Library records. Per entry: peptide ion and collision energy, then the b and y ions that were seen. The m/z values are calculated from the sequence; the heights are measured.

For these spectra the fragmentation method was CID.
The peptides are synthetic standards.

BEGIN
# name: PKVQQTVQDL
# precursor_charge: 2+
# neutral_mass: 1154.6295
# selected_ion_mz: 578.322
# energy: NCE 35
  226.15   100 (b2)
  247.13   100 (y2)
  325.22   50 (b3)
  341.70   10 (b6²⁺)
  375.19   200 (y3)
  391.23   30 (b7²⁺)
  453.28   120 (b4)
  455.26   190 (b8²⁺)
  474.26   60 (y4)
  512.77   1000 (b9²⁺)
  529.80   20 (y9²⁺)
  581.34   20 (b5)
  682.39   130 (b6)
  703.36   100 (y6)
  781.46   530 (b7)
  831.42   50 (y7)
  909.52   300 (b8)
  930.49   70 (y8)
  1024.54   30 (b9)
END

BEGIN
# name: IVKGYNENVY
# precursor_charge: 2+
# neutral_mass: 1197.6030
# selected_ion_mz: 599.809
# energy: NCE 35
  182.08   130 (y1)
  213.16   100 (b2)
  281.15   70 (y2)
  341.25   60 (b3)
  395.19   30 (y3)
  398.28   10 (b4)
  459.74   230 (b8²⁺)
  493.73   30 (y8²⁺)
  509.27   1000 (b9²⁺)
  524.24   40 (y4)
  543.27   20 (y9²⁺)
  561.34   140 (b5)
  638.28   60 (y5)
  675.38   70 (b6)
  801.34   20 (y6)
  804.43   120 (b7)
  858.36   110 (y7)
  918.47   270 (b8)
  986.46   310 (y8)
  1017.54   500 (b9)
  1085.53   10 (y9)
END

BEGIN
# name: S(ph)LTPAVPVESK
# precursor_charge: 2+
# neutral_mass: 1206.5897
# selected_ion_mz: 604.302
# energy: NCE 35
  234.14   20 (y2)
  281.09   140 (b2)
  363.19   20 (y3)
  382.14   430 (b3)
  413.74   50 (y8²⁺)
  462.26   20 (y4)
  464.26   60 (y9²⁺)
  520.80   20 (y10²⁺)
  550.23   30 (b5)
  559.31   380 (y5)
  649.30   180 (b6)
  658.38   50 (y6)
  729.41   20 (y7)
  826.47   1000 (y8)
  927.51   20 (y9)
  974.46   30 (b9)
  1061.49   30 (b10)
END

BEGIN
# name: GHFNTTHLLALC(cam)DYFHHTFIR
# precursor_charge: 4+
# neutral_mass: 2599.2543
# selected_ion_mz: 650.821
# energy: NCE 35
  195.09   79 (b2)
  288.20   32 (y2)
  337.19   32 (y5²⁺)
  341.18   16 (b9³⁺)
  342.16   79 (b3)
  364.86   16 (b10³⁺)
  398.18   317 (b7²⁺)
  405.72   63 (y6²⁺)
  435.27   48 (y3)
  454.72   381 (b8²⁺)
  456.20   79 (b4)
  465.88   32 (y10³⁺)
  479.26   32 (y7²⁺)
  494.24   48 (b13³⁺)
  503.57   16 (y11³⁺)
  511.26   254 (b9²⁺)
  527.25   16 (y12³⁺)
  536.32   127 (y4)
  546.78   286 (b10²⁺)
  548.59   16 (b14³⁺)
  557.25   63 (b5)
  560.79   270 (y8²⁺)
  564.95   63 (y13³⁺)
  597.62   270 (b15³⁺)
  602.64   32 (y14³⁺)
  603.32   159 (b11²⁺)
  618.30   63 (y9²⁺)
  643.30   79 (b16³⁺)
  658.29   48 (b6)
  673.38   159 (y5)
  682.01   48 (y16³⁺)
  683.34   32 (b12²⁺)
  688.99   79 (b17³⁺)
  698.32   206 (y10²⁺)
  715.69   32 (y17³⁺)
  740.85   190 (b13²⁺)
  753.71   206 (y18³⁺)
  754.86   302 (y11²⁺)
  771.69   16 (b19³⁺)
  790.38   746 (y12²⁺)
  795.35   95 (b7)
  802.73   1000 (y19³⁺)
  809.39   79 (b20³⁺)
  810.44   79 (y6)
  822.39   63 (b14²⁺)
  846.92   873 (y13²⁺)
  848.42   365 (y20³⁺)
  895.92   48 (b15²⁺)
  903.46   317 (y14²⁺)
  908.44   32 (b8)
  957.51   48 (y7)
  964.45   32 (b16²⁺)
  971.99   16 (y15²⁺)
  1021.52   32 (b9)
  1022.51   48 (y16²⁺)
  1073.04   16 (y17²⁺)
  1120.57   16 (y8)
END

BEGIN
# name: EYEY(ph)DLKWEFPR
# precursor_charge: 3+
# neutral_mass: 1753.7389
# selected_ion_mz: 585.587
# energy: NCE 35
  175.12   20 (y1)
  272.17   70 (y2)
  274.64   90 (y4²⁺)
  367.68   280 (y5²⁺)
  419.24   370 (y3)
  431.73   290 (y6²⁺)
  488.27   1000 (y7²⁺)
  511.20   30 (b7²⁺)
  545.79   260 (y8²⁺)
  548.28   370 (y4)
  604.24   10 (b8²⁺)
  667.30   510 (y9²⁺)
  668.76   40 (b9²⁺)
  731.82   220 (y10²⁺)
  734.36   280 (y5)
  780.21   50 (b5)
  813.36   30 (y11²⁺)
  893.30   10 (b6)
  1021.39   10 (b7)
END

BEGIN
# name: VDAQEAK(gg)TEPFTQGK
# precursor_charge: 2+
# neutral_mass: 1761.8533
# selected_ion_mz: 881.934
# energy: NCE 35
  286.14   10 (b3)
  332.19   40 (y3)
  414.20   20 (b4)
  433.24   120 (y4)
  543.24   70 (b5)
  580.31   30 (y5)
  610.82   20 (y10²⁺)
  614.28   90 (b6)
  675.34   20 (y11²⁺)
  677.36   1000 (y6)
  739.37   30 (y12²⁺)
  774.89   480 (y13²⁺)
  806.40   280 (y7)
  808.88   10 (b14²⁺)
  832.40   60 (y14²⁺)
  856.42   240 (b7)
  907.45   560 (y8)
  957.46   130 (b8)
  1086.51   360 (b9)
  1149.59   330 (y9)
  1183.56   10 (b10)
  1220.63   350 (y10)
  1330.63   100 (b11)
  1349.67   170 (y11)
  1431.68   50 (b12)
  1559.73   100 (b13)
  1616.76   10 (b14)
END

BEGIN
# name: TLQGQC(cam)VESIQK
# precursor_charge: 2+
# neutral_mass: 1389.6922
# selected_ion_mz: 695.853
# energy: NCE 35
  215.14   30 (b2)
  275.17   60 (y2)
  343.20   60 (b3)
  388.26   40 (y3)
  400.22   20 (b4)
  475.29   380 (y4)
  496.25   10 (y8²⁺)
  528.28   70 (b5)
  588.79   1000 (y10²⁺)
  604.33   310 (y5)
  645.33   50 (y11²⁺)
  688.31   40 (b6)
  703.40   80 (y6)
  787.38   60 (b7)
  863.43   310 (y7)
  916.42   170 (b8)
  991.49   100 (y8)
  1003.45   30 (b9)
  1048.51   530 (y9)
  1116.54   70 (b10)
  1176.57   140 (y10)
  1244.59   80 (b11)
END

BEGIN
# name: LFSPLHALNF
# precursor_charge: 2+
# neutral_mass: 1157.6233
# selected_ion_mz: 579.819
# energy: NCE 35
  166.09   20 (y1)
  261.16   290 (b2)
  280.13   220 (y2)
  348.19   170 (b3)
  393.21   30 (y3)
  406.23   30 (y7²⁺)
  445.24   90 (b4)
  449.74   220 (y8²⁺)
  464.25   60 (y4)
  497.28   220 (b9²⁺)
  523.28   110 (y9²⁺)
  558.33   180 (b5)
  601.31   120 (y5)
  695.39   80 (b6)
  714.39   30 (y6)
  766.42   60 (b7)
  811.45   400 (y7)
  879.51   450 (b8)
  898.48   1000 (y8)
  993.55   140 (b9)
  1045.55   40 (y9)
END

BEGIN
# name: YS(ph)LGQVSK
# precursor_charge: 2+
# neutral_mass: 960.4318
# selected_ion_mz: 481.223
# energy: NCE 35
  147.11   40 (y1)
  234.14   240 (y2)
  316.19   20 (y6²⁺)
  331.07   300 (b2)
  333.21   220 (y3)
  399.69   80 (y7²⁺)
  444.15   80 (b3)
  461.27   80 (y4)
  501.17   50 (b4)
  518.29   430 (y5)
  629.23   40 (b5)
  631.38   650 (y6)
  728.30   1000 (b6)
  798.38   140 (y7)
  815.33   30 (b7)
END